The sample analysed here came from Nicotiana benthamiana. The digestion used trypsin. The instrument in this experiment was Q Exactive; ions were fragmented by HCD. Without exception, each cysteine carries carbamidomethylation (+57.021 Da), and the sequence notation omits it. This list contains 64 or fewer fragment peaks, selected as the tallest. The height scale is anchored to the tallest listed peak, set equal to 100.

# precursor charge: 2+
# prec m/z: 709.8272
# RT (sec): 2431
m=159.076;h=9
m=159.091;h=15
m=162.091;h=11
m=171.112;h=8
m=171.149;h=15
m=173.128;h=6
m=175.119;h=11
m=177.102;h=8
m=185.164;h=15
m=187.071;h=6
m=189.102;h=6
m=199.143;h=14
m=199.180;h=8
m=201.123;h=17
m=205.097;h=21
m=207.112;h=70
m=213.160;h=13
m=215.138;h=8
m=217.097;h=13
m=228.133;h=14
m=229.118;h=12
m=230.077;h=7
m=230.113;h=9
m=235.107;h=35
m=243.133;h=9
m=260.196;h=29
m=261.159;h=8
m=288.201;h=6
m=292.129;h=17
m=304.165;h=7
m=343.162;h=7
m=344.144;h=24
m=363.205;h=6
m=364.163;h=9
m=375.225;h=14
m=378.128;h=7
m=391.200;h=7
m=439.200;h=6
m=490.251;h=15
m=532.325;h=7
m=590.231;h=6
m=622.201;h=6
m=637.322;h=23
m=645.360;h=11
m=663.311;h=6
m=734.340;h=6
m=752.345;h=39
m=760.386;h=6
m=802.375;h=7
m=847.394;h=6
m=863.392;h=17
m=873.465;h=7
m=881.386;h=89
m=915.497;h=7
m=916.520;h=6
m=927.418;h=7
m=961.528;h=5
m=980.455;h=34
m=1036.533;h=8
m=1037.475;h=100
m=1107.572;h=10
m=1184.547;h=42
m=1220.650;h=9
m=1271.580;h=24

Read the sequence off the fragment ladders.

The precursor at m/z 709.8272, charge 2+, has a neutral mass of 1417.640 Da.

The y ions, taken from the C-terminus, build up from water plus a proton (19.018):
y2 260.196: +241.178 = maybe K + L/I; order not shown
y3 375.225: +115.029 = D
y4 490.251: +115.026 = D
y5 637.322: +147.071 = F
y6 752.345: +115.023 = D
y7 881.386: +129.041 = E
y8 980.455: +99.069 = V
y9 1037.475: +57.020 = G
y10 1184.547: +147.072 = F
y11 1271.580: +87.033 = S
Intact peptide (MH+) less the final y ion: 147.07 = F

The b ions, taken from the N-terminus, build up from a proton (1.007):
b2 235.107: +234.100 = maybe A + Y, or F + S, or H + P; order not shown
b4 439.200: +204.093 = maybe F + G; order not shown

Sequence with mass gaps: FSFGVEDFDD<gap 241.178>.

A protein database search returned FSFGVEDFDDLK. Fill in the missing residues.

- LK: calculated 241.179, observed 241.178
The peptide's calculated mass is 1417.640 Da.

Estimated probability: 99%
Fragment ions: int(FG-CO) (177.102), int(VE-CO) (201.123), int(FG) (205.097), a2 (207.112), b2-H2O (217.097), int(VE) (229.118), b2 (235.107), y2 (260.196), int(SFG) (292.129), int(FGV) (304.165), int(VED) (344.144), b3-H2O (364.163), y3 (375.225), int(DFD) (378.128), int(SFGV) (391.200), b4 (439.200), y4 (490.251), y5 (637.322), y6-H2O (734.340), y6 (752.345), y7 (881.386), y8 (980.455), y9 (1037.475), y10 (1184.547), y11 (1271.580)